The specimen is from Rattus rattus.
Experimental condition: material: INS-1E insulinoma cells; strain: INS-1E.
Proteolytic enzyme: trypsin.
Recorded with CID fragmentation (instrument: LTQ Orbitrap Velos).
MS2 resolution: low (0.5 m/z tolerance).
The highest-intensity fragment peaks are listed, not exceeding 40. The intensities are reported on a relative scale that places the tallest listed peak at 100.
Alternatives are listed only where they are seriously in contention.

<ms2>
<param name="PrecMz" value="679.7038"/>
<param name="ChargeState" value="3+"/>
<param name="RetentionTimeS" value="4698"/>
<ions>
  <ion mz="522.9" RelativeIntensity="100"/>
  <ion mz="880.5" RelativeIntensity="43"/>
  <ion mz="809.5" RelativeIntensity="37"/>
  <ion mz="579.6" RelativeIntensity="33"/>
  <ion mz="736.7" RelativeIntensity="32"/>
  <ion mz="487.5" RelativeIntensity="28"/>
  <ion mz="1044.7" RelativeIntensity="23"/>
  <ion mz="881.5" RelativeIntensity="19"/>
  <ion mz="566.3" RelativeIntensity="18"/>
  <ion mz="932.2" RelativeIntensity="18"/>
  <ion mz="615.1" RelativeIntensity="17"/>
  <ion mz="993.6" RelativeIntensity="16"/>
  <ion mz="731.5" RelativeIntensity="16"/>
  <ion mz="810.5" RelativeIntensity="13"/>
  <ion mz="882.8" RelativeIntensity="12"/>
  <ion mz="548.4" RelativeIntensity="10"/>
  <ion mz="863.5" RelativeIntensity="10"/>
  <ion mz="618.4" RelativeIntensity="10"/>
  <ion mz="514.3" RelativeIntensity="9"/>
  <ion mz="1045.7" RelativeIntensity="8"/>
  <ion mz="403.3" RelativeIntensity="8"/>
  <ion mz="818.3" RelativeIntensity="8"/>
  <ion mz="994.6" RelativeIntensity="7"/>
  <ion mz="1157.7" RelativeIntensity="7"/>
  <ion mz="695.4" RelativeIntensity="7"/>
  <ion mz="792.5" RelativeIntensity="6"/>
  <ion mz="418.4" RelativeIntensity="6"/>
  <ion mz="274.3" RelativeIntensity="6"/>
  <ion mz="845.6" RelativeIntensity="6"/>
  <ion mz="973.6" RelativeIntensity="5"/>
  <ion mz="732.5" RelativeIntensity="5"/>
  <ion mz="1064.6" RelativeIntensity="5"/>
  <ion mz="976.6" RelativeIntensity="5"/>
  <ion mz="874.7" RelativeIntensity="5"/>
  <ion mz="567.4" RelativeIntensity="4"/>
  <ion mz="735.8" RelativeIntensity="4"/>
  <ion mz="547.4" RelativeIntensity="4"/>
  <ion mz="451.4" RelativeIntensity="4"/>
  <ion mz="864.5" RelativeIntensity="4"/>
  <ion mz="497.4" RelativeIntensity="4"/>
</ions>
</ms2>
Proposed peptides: {"[iTRAQ8plex]-IEAINQAIANEYEVR": 0.99}
Modifications: an iTRAQ 8-plex tag on the N-terminus; Theoretical neutral mass: 2036.0845 Da; Error: +2.5 ppm; Protein: Protein FAM98A (Fam98a, Q5FWT1); Residues: 204-218; Precursor neutral mass: 2036.090 Da; Stretches of unproven order: none
Peak annotations:
274.3	y2
403.3	y3
566.3	y4
695.4	y5
809.5	y6
880.5	y7
993.6	y8
497.4	y8(2+)
1064.6	y9
418.4	b1
547.4	b2
618.4	b3
731.5	b4
845.6	b5
973.6	b6
487.5	b6(2+)
1044.7	b7
522.9	b7(2+)
1157.7	b8
579.6	b8(2+)
615.1	b9(2+)
736.7	b11(2+)
818.3	b12(2+)
932.2	b14(2+)
548.4	y4-18
792.5	y6-17
863.5	y7-17
976.6	y8-17
567.4	y4+i
732.5	b4+i
864.5	y7-17+i
881.5	y7+i
994.6	y8+i
1045.7	b7+i